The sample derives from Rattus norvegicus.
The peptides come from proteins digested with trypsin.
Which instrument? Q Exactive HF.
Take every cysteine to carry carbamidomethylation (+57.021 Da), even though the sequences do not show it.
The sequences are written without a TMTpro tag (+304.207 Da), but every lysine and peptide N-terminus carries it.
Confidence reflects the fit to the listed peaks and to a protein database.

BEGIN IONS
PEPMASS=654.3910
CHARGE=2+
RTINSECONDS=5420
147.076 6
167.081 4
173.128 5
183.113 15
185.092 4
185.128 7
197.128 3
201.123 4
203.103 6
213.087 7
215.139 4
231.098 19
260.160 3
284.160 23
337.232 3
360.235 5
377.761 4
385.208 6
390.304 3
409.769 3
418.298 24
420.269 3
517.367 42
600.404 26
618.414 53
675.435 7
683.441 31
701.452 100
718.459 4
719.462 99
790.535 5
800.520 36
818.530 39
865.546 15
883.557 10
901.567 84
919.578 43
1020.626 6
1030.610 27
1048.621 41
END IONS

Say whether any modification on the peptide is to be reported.
No, there is none to report.

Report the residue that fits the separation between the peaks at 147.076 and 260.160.
The spacing comes out at 113.084. That corresponds to leucine or isoleucine (L/I), residue mass 113.084.

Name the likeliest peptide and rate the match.
#1 LVTTVTEIAG - 0.99

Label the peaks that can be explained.
- 147.076: y2
- 260.160: y3
- 418.298: b1
- 517.367: b2
- 618.414: b3
- 719.462: b4
- 818.530: b5
- 919.578: b6
- 1048.621: b7
- 600.404: b3-H2O
- 701.452: b4-H2O
- 800.520: b5-H2O
- 901.567: b6-H2O
- 1030.610: b7-H2O
- 390.304: a1
- 790.535: a5
- 1020.626: a7
- 173.128: internal-VT-CO
- 183.113: internal-VT-H2O
- 185.092: internal-TT-H2O
- 185.128: internal-IA
- 201.123: internal-VT
- 203.103: internal-TT
- 213.087: internal-TE-H2O
- 231.098: internal-TE

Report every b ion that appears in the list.
b1, b2, b3, b4, b5, b6 and b7.

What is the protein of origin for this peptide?
Adenylyl cyclase-associated protein 1 (Cap1, Q08163), residues 465 to 474.

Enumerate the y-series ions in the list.
y2 and y3.

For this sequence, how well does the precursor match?
The calculated m/z equals 654.3907; accordingly, the error equals +0.4 ppm.